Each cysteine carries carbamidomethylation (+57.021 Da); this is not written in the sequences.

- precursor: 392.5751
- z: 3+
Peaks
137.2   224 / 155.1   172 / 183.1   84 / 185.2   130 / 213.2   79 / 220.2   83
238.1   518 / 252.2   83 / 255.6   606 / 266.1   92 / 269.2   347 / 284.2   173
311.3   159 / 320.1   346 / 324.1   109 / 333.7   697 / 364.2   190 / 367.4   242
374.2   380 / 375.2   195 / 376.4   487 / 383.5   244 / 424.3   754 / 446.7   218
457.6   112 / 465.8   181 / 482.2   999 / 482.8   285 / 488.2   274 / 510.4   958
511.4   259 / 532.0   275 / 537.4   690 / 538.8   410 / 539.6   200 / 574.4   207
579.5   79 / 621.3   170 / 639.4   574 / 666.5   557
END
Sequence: R[+10.0083]TVGLELLEK[+8.0142]
Conf.: 0.99
Lower-ranked matches: none
PTMs: a heavy SILAC label on R1 and a heavy SILAC label on K10
Monoisotopic mass: 1174.7040 Da
Matched intensity: 43%
Backbone bonds with an ion: 5 of 9
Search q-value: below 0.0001
Source protein: Aminomethyltransferase (gcvT, A6QH81)
Position in protein: 284-293
Protein's organism: Staphylococcus aureus
Peaks accounted for:
ion	m/z
y1	155.1
y2	284.2
y4	510.4
y5	639.4
y5^2+	320.1
b4	424.3
b5	537.4
b5^2+	269.2
b6	666.5
b6^2+	333.7
y1-H2O	137.2

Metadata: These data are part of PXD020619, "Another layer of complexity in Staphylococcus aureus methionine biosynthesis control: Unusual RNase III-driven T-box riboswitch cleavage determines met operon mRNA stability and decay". The biological material was derived from Staphylococcus aureus subsp. aureus str. Newman. Sample details: strain: Newman; material: cells; medium: chemically defined medium without methionine; treatment: methionine addition after methionine deprivation; dose: 10 mM methionine. The digesting enzyme was trypsin. Fragment masses are of low resolution, good to about 0.5 m/z.